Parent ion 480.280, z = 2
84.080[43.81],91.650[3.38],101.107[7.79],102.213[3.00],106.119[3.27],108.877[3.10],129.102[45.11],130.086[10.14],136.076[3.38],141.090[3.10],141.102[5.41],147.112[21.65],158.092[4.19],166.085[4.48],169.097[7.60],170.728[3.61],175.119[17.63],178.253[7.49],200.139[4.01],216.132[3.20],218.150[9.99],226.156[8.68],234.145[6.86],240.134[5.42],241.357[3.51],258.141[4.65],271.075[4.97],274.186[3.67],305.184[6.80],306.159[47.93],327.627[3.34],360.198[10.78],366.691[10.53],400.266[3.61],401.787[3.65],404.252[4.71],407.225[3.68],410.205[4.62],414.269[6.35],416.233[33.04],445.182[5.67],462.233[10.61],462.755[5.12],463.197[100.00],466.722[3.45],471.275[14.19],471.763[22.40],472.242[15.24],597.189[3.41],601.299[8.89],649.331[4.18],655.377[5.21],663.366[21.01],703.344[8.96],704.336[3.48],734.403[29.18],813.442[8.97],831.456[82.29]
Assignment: KPASATVSAK
Conf.: 0.99
Competing matches: none
Modifications: none | Calculated monoisotopic mass: 958.5447 Da
Assignments:
ion	m/z
y_1 +K	147.11
y_2 +A	218.15
y_3 +S	305.18
y_4 +V	404.25
y_7 +SAT	663.37
y_8 +A	734.40
y_9 +P	831.46
y_9++	416.23
b_2 +KP	226.16
b_7	655.38
b_9 +SA	813.44
b_9++	407.23
y_1-H2O	129.10
y_1-NH3	130.09
y_2-H2O	200.14
a_1	101.11
prec-H2O++	471.28
prec-NH3++	471.76
immonium K-NH3	84.08

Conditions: Conditions of this sample: organism: Saccharomyces cerevisiae. Proteins were subjected to digestion with trypsin. Acquired with HCD fragmentation.